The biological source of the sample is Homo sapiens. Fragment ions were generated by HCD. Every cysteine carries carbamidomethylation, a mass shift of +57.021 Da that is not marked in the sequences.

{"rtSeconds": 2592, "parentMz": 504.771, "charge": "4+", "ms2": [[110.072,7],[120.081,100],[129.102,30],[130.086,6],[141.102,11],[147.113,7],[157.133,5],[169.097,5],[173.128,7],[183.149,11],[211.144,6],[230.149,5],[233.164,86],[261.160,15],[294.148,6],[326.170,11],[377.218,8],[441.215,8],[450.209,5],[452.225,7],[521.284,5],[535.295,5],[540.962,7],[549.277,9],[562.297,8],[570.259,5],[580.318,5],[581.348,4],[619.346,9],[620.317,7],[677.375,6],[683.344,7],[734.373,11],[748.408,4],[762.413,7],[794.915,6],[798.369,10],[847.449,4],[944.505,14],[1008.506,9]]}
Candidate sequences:
- FIAPSGHGLKPLDIEFM(ox)K | very high, 99%
Modifications: oxidation on M17
Calculated mass: 2015.0550 Da
Bond coverage: 9 of 17
Organism: Homo sapiens
Precursor neutral mass: 2015.055 Da
Residues whose order the peaks leave open: F1-I2, P4-K10, P11-L12
Peak assignments: imm. H = 110.07 | imm. F = 120.08 | y1-H2O+ = 129.10 | y1-NH3+ = 130.09 | internal AP-CO = 141.10 | y1+ = 147.11 | internal AP = 169.10 | internal PL-CO = 183.15 | internal PL = 211.14 | y2-CH4SO+ = 230.15 | a2+ = 233.16 | b2+ = 261.16 | y2+ = 294.15 | internal PLD = 326.17 | y3-CH4SO+ = 377.22 | y3+ = 441.22 | internal PSGHGL = 549.28 | y15+++ = 562.30 | y4+ = 570.26 | y5-CH4SO+ = 619.35 | y5+ = 683.34 | y6-CH4SO+ = 734.37 | y6+ = 798.37 | y7-CH4SO+ = 847.45 | y8-CH4SO+ = 944.51 | y8+ = 1008.51